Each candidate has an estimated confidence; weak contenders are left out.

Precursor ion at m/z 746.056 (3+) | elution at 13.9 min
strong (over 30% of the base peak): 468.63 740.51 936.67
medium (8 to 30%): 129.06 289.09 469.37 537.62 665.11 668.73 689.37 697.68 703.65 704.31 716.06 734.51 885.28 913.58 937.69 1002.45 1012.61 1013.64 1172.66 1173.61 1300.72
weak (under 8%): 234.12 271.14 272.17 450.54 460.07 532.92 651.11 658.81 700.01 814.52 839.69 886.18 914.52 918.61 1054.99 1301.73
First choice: EDVERGQVVC(+57.02)KPGSVKPHSK
Conf.: good
Modifications: carbamidomethylation on C10
Formula: C94H158N30O31S
Bonds covered: 9 of 19
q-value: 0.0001
Precursor neutral mass: 2235.146 Da
Stretches of unproven order: E1-D2, V3-Q7, G13-K16, P17-H18, S19-K20
Identified fragments: precursor-H2O(3+) = 740.51, y9 = 936.67, y18(3+) = 665.11, b9 = 1012.61, y9+i = 937.69, b16(2+) = 885.28, b10 = 1172.66, b9+i = 1013.64, b8 = 913.58, b18(2+) = 1002.45, b10+i = 1173.61, b18(3+) = 668.73, b11 = 1300.72, y9-H2O = 918.61, y10(2+) = 532.92, b11(2+) = 651.11, b8+i = 914.52, b11+i = 1301.73, b7 = 814.52, y2 = 234.12, y8 = 839.69

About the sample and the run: This sample is of Methylorubrum extorquens PA1 origin. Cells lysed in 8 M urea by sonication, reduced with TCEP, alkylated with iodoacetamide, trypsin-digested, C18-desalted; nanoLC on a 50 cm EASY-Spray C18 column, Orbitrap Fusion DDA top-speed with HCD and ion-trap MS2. Sample details: strain: PA1; material: bacterial cells. Enzyme: trypsin. Fragmentation was carried out by HCD, with Orbitrap Fusion as the instrument. MS2 resolution: low (0.5 m/z tolerance).